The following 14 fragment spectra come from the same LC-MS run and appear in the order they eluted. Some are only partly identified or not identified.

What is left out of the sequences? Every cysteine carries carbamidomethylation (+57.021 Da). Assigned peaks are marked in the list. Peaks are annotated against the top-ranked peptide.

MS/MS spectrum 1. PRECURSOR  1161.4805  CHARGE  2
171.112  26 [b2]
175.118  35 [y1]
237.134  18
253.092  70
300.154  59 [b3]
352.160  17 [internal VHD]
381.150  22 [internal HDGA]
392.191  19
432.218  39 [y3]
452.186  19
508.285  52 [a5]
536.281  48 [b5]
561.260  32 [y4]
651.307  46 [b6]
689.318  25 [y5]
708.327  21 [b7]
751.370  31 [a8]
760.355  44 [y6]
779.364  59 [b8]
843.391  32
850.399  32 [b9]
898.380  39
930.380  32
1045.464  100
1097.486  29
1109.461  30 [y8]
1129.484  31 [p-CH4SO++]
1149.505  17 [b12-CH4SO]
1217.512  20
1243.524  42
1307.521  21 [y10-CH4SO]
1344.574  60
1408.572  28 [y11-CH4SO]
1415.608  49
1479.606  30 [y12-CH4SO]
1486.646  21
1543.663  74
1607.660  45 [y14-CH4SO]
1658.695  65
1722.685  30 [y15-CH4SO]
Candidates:
* IGEVHDGAATM[Oxidation]DW[Dioxidation]MAQEQER (45%)
* IGEVHDGAATM[Oxidation]DWM[Dioxidation]AQEQER (45%)

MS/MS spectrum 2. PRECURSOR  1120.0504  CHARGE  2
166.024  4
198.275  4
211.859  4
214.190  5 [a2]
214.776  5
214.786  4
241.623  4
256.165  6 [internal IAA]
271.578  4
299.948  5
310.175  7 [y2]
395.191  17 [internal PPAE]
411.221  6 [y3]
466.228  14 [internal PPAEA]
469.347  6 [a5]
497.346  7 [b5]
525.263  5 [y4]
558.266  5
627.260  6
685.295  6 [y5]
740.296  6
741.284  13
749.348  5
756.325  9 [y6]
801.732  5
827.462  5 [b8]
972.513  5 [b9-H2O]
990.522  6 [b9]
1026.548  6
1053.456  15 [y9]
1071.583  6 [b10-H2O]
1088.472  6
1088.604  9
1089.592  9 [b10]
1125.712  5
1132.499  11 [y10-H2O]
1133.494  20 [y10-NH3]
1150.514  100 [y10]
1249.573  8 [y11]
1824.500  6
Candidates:
* KIAALTNN[Deamidated]YVPPAEACNTYK (60%)
* KIAALTN[Deamidated]NYVPPAEACNTYK (35%)

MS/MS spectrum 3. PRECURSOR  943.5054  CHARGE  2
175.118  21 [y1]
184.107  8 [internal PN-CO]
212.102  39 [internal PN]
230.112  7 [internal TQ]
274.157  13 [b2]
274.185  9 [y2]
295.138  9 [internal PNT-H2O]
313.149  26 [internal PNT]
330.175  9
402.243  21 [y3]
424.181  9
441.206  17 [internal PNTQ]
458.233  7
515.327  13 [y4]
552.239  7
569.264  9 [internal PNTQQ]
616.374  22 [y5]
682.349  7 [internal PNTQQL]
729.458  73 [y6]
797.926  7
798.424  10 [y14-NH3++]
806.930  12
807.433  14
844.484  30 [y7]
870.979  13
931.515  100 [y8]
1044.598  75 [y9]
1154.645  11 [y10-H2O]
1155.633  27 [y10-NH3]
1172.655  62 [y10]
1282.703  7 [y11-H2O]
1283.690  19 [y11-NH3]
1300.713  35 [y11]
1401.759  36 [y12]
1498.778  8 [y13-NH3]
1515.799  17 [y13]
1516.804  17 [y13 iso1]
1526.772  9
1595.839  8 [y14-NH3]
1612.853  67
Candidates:
* MK[Methyl]PNTQQLSDLTIQVR (70%)

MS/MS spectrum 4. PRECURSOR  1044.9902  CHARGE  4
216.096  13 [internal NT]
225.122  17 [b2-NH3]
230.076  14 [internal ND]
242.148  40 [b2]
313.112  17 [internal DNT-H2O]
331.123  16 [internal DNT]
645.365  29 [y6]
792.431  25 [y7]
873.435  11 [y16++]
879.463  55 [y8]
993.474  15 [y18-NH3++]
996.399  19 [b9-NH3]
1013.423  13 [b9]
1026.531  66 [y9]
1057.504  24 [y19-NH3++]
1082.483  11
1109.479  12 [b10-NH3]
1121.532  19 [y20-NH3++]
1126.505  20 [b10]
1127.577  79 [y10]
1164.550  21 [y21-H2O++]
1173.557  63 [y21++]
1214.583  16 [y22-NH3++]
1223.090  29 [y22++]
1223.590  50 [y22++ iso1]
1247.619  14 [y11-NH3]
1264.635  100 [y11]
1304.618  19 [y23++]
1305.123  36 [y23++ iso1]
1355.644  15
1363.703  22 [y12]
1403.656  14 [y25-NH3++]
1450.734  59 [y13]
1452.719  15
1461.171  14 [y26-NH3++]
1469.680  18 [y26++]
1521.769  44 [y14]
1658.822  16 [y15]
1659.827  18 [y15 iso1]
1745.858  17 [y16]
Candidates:
* IQNDNNEANLIDNTYVSQQQESHASVHTFSFGGNLTR[Dimethyl] (80%)

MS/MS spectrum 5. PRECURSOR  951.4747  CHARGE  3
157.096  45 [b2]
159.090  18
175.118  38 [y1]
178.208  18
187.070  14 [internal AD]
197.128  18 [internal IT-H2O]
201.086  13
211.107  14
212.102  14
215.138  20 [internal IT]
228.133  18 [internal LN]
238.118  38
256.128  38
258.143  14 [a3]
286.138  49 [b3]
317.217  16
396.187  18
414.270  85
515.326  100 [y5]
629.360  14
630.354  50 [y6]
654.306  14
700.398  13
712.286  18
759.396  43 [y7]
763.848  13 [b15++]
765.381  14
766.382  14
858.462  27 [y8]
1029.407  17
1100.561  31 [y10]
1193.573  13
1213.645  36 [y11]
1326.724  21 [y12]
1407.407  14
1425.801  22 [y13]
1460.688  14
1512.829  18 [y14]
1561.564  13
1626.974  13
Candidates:
* GVEITSEVADSDHSVILNQVEN[Deamidated]GVAIR (90%)

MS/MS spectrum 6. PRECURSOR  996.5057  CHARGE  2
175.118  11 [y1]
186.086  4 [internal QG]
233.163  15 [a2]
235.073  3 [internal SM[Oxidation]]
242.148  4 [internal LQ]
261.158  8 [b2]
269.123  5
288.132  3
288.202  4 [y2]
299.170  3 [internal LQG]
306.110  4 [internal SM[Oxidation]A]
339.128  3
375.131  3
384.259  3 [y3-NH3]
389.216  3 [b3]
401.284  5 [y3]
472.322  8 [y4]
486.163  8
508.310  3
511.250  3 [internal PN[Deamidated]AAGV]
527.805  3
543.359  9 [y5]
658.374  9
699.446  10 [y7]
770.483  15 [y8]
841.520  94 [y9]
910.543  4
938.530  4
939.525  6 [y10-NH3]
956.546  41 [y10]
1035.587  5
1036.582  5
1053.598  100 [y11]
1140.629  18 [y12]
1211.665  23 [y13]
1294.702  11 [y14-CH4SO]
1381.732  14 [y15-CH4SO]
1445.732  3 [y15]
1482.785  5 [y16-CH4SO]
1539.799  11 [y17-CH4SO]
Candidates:
* FLQGTSM[Oxidation]ASPN[Deamidated]AAGVAALIR (98%)

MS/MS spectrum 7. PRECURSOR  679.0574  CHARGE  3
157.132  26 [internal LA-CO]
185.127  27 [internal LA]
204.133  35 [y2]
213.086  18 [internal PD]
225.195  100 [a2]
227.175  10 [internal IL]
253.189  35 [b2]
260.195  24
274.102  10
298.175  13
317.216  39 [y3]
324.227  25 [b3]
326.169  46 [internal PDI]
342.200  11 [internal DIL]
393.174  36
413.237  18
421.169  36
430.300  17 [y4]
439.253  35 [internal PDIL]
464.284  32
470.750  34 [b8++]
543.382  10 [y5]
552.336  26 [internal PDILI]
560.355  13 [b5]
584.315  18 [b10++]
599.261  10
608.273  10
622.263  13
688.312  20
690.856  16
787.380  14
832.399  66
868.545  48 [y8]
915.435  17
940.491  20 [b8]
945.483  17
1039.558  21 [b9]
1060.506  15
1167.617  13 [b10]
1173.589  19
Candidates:
* [Delta:H(2)C(2)]-LLAVHHENVQPDILILGK (80%)

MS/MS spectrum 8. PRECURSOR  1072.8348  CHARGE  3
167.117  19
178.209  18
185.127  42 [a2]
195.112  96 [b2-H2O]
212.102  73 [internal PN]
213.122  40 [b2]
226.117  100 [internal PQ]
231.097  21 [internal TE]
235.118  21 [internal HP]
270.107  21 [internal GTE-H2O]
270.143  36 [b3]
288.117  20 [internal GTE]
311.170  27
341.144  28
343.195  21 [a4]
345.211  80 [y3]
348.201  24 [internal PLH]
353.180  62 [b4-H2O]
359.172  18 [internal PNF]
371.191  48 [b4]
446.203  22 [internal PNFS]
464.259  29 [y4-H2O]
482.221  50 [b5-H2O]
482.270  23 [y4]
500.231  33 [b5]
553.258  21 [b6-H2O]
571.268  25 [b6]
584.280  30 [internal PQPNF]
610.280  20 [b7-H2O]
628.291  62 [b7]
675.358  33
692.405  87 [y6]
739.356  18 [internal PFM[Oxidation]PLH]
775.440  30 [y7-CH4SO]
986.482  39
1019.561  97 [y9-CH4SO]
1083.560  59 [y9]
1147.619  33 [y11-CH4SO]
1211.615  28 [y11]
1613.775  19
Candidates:
* [Acetyl]-VAGTEAGVTEPQPNFSACFGAPFM[Oxidation]PLHPTK (40%)

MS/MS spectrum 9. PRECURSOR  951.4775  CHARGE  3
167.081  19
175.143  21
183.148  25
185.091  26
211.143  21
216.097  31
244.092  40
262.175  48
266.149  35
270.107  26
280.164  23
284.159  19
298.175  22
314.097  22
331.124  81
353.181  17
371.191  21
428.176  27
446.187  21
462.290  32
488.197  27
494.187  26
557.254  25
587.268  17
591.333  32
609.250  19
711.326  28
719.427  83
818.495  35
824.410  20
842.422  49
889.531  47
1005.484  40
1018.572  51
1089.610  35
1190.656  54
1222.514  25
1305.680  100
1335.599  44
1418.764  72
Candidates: none found

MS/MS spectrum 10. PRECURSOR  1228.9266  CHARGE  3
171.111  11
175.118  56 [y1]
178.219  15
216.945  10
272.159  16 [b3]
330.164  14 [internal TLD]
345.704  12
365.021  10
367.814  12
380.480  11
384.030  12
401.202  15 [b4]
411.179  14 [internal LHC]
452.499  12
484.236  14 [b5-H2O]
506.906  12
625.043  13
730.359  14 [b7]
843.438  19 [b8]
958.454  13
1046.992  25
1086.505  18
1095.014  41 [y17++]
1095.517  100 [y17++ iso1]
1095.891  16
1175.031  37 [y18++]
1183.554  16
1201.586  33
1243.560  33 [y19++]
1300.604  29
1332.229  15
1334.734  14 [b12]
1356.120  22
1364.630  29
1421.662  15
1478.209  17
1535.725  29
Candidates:
* TGLETLDLIQLHCPPTEVYYRPEIFEMFDR at M+2 (60%)
* TGLETLDLIQ[Deamidated]LHCPPTEVYYRPEIFEMFDR at M+1 (30%)

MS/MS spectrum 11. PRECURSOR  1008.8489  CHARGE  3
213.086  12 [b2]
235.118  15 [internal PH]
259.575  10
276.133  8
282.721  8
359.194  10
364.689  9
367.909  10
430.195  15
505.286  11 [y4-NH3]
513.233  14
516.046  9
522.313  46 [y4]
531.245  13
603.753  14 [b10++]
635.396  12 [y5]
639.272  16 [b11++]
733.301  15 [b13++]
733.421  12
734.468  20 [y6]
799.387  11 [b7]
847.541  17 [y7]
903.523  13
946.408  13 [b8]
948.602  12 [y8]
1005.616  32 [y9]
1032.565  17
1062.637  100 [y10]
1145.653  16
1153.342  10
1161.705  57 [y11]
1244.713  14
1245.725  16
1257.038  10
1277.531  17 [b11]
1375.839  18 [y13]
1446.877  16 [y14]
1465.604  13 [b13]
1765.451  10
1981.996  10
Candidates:
* [Delta:H(2)C(2)]-EGISKEEM[Oxidation]MEAMGIATLVGGTIVIPHLR (75%)
* [Delta:H(2)C(2)]-EGISKEEMM[Oxidation]EAMGIATLVGGTIVIPHLR (10%)

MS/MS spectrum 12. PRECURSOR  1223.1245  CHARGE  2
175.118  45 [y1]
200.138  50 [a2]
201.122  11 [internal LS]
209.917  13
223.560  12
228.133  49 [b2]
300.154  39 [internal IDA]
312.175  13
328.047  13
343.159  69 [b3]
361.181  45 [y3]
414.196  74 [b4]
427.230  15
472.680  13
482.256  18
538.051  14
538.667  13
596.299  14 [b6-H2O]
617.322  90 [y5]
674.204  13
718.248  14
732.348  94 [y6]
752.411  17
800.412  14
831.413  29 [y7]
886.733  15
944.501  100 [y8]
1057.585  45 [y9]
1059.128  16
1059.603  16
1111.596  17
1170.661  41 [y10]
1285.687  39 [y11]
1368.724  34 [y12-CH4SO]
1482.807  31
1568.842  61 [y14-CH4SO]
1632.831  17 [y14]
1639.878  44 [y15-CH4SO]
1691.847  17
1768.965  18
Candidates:
* NIDALSQASLM[Oxidation]DLILVDE[Methyl]IGER (85%)

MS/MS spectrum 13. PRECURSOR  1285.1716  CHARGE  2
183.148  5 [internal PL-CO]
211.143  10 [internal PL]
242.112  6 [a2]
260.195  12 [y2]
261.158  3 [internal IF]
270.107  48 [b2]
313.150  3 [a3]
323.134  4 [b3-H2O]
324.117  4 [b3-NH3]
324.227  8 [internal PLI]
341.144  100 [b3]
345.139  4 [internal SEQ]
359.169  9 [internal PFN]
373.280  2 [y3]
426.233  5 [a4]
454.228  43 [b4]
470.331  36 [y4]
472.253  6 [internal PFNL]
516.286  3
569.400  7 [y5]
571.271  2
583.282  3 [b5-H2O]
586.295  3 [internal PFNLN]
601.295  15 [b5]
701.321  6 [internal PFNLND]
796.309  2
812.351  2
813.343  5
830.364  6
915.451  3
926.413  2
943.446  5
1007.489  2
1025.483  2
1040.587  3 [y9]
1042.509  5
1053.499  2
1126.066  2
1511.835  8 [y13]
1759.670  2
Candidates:
* [Delta:H(2)C(2)]-NEAIFLSEQPFNLNDEIVPLIK (40%)

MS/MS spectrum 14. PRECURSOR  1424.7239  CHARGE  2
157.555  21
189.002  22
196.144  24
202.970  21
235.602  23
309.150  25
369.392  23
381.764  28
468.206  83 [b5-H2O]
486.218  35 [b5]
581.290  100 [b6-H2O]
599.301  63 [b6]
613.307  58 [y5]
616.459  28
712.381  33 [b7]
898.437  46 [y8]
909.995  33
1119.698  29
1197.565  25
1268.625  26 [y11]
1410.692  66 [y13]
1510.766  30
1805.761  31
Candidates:
* [Delta:H(2)C(2)]-TAADTLLQSIDLAVAAEQIGLDGAYFR (40%)

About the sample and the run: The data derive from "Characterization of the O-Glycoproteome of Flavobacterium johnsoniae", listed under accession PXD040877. Biological source: Flavobacterium johnsoniae UW101. Conditions of this sample: strain: UW101; material: soluble fraction; extract: SDS-PAGE gel bands, trypsin digest. Proteins were cut into peptides with trypsin. Mass spectrometer: Orbitrap Fusion Lumos.